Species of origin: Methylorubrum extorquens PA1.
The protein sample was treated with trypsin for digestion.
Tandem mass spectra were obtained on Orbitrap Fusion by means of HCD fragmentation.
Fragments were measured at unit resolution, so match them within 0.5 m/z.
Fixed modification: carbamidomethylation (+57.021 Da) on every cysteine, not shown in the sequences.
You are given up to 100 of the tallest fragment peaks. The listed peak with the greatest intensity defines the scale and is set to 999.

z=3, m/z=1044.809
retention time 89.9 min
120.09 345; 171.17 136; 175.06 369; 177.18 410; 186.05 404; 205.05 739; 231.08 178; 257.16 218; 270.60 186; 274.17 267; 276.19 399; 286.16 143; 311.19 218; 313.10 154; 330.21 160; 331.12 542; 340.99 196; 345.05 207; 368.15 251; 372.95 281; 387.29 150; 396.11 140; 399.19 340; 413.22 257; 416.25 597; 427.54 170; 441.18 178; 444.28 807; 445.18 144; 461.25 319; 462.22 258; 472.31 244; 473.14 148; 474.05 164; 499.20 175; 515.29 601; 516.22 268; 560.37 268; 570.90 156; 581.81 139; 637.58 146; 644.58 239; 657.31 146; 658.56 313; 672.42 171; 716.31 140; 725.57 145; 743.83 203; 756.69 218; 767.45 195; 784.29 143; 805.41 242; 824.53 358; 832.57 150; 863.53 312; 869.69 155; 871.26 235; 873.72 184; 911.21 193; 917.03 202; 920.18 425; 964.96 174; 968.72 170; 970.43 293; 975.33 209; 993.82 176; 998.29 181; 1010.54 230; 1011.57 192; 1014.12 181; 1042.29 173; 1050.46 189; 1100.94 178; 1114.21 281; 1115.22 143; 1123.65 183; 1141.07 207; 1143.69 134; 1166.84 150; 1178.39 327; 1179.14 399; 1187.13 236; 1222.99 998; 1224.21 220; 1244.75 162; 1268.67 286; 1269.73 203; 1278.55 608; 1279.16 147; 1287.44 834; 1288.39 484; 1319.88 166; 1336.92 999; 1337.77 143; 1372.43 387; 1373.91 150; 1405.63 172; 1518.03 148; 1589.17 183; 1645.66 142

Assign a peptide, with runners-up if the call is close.
GFANAVEAQQMFGGHGYVEEWGMSQFVR (confidence 99%)

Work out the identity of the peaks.
mz,ion
120.09,imm F
175.06,y1
177.18,a2
205.05,b2
257.16,y2-NH3
274.17,y2
276.19,b3
461.25,b5
560.37,b6
672.42,b7-NH3
767.45,y6
824.53,y7
920.18,y16++
993.82,y17++
1010.54,y8
1187.13,y20++
1222.99,y21++
1268.67,y10
1269.73,y10 isotope
1287.44,y22++
1336.92,y23++
1372.43,y24++

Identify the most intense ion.
At m/z 1336.92: y23++, corresponding to the last 23 residues (VEAQQMFGGHGYVEEWGMSQFVR), charge 2+.

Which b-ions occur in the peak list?
b2, b3, b5 and b6.

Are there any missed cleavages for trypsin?
None were missed.